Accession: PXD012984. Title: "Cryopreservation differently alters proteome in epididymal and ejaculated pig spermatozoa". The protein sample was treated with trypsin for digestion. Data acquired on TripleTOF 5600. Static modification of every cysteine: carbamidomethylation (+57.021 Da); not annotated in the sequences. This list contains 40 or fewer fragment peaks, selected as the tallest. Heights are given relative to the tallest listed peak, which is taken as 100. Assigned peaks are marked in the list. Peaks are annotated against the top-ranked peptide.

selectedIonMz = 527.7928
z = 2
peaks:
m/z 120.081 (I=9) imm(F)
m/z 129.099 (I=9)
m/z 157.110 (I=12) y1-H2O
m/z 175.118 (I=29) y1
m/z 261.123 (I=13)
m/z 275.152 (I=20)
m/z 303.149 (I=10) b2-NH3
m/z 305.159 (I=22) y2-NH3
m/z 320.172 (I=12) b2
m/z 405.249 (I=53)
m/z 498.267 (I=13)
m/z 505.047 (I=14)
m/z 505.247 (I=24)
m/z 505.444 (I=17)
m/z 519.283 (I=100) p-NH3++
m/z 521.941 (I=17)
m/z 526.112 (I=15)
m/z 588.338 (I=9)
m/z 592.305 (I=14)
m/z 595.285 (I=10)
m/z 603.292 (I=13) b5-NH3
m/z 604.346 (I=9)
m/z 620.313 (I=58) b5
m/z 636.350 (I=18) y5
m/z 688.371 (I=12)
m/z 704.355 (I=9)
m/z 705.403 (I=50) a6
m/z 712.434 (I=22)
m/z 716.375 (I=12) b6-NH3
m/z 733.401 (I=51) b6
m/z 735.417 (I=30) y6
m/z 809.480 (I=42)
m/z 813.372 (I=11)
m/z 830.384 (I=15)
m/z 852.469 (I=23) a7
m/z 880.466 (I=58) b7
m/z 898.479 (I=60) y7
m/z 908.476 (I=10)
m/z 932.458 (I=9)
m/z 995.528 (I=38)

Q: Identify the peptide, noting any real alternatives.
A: RYVSNIFR [0.99]

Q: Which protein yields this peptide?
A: Calicin (CCIN, F1ST87), residues 388 to 395.